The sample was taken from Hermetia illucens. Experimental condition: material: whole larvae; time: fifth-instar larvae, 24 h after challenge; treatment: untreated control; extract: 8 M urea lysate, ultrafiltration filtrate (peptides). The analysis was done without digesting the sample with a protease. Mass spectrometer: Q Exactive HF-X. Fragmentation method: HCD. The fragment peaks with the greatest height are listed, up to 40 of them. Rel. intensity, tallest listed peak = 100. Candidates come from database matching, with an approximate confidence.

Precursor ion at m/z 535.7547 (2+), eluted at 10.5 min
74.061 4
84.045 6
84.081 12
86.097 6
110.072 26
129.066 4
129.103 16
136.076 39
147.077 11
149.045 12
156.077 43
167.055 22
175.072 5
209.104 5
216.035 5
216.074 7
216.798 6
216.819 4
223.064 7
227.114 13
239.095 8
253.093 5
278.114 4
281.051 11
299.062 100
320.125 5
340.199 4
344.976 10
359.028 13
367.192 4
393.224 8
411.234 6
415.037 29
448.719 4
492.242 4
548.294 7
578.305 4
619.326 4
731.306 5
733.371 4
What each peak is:
immonium L/I	86.097
immonium H	110.072
immonium Y	136.076
a2	147.077
y1	156.077
b2	175.072
y2-H2O	209.104
y2	227.114
b3-H2O	320.125
y3	340.199
y7²⁺	367.192
y4-H2O	393.224
y4	411.234
y8²⁺	448.719
y9²⁺	492.242
y5	548.294
y6	619.326
b7	731.306
y7	733.371
Proposed peptide: SSYNAHAIAH [99%]
Mods: none
Chemical formula: C46H67N15O15
Calculated monoisotopic mass: 1069.4941 Da
Mass error: +0.7 ppm
Matched intensity: 41%
Protein: Uncharacterized protein (HERILL_LOCUS5691, A0A7R8ULH2)
Protein positions: 70-79
Taxon: Hermetia illucens